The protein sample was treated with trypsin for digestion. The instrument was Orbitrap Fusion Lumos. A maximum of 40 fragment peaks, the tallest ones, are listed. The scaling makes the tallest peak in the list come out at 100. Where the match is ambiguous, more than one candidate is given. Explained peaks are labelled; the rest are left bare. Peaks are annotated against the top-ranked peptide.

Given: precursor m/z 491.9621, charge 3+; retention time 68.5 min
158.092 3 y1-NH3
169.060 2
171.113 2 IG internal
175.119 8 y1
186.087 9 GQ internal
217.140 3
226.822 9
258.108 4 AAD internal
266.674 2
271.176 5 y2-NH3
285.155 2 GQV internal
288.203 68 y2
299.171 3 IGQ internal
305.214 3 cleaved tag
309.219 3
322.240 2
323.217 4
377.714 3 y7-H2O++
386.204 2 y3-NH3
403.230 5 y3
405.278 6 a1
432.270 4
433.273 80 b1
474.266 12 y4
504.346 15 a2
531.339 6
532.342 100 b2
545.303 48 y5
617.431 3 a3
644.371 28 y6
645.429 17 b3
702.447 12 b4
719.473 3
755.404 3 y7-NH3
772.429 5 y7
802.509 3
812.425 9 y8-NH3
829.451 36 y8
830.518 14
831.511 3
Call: [TMTpro]-QVIGQVAADLR
Chance of being right: 99%
Modifications: a TMTpro tag on the N-terminus
Chemical formula: C58[13C]7H113N17[15N]2O19
Precursor mass error: +0.6 ppm
Backbone bonds with an ion: 10 of 10
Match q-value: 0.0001
Measured neutral mass: 1472.864 Da